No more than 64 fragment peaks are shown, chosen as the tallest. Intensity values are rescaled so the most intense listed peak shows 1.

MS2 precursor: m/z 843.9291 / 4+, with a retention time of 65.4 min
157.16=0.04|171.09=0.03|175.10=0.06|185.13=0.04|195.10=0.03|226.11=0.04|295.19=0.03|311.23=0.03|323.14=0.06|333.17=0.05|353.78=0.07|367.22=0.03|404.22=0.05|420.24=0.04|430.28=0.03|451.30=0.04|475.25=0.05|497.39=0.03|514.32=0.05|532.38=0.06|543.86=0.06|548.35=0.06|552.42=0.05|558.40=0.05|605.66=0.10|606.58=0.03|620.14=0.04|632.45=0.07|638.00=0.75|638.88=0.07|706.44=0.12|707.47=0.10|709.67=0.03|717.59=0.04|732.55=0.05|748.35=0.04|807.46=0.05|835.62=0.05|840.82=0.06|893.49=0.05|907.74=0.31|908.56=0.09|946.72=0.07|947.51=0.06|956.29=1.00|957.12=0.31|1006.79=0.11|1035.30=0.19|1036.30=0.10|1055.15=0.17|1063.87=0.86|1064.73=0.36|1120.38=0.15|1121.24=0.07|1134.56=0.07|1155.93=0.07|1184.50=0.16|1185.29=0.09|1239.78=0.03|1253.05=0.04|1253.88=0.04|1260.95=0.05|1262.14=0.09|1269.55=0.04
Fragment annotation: y18²⁺ = 956.29, y21²⁺ = 1063.87, y18³⁺ = 638.00, y17²⁺ = 907.74, y20²⁺ = 1035.30, y24²⁺ = 1184.50, y22²⁺ = 1120.38, y19²⁺ or b10 = 1006.79, y17³⁺ = 605.66, y23²⁺ = 1155.93, y6 = 732.55, b9 = 893.49, b6-H2O = 558.40, y26²⁺ = 1269.55
Ranking:
- FGQAATMEGIGAIGGTPPAFNRAAPGAEFAPNKR: 99%
Intensity explained: 54%; From protein: Non-POU domain-containing octamer-binding protein (NONO, Q15233); Protein positions: 435-468

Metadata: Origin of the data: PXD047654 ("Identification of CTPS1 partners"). The sample is from Homo sapiens. Sample details: strain: HEK293T; material: cells; extract: GFP-Trap immunoprecipitate, on-bead tryptic digest. Proteins were proteolysed with trypsin. Which instrument and fragmentation? Orbitrap Fusion and HCD. The fragment scans are low resolution (about ±0.5 m/z).